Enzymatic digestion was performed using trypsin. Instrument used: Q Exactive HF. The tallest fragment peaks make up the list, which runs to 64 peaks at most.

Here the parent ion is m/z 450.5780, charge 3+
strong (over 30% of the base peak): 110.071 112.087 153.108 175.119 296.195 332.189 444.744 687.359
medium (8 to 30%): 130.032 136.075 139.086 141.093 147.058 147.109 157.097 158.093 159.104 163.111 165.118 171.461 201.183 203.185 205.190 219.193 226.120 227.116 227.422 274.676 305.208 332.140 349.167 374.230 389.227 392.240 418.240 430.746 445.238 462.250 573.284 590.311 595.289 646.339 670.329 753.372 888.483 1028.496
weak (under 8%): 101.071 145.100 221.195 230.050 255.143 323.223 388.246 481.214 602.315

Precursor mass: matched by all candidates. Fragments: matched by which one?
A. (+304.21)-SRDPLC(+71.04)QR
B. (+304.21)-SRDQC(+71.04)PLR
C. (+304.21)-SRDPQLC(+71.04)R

C = (+304.21)-SRDPQLC(+71.04)R.

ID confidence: 90%
Peak annotations: 175.12 is y1 | 349.17 is y2 | 462.25 is y3 | 590.31 is y4 | 687.36 is y5 | 392.24 is b1 | 274.68 is b2 2+ | 332.19 is b3 2+ | 888.48 is b5 | 444.74 is b5 2+ | 158.09 is y1-NH3 | 332.14 is y2-NH3 | 573.28 is y4-NH3 | 670.33 is y5-NH3 | 646.34 is b3-NH3 | 226.12 is int PQ | 101.07 is immonium Q | 112.09 is immonium R-NH3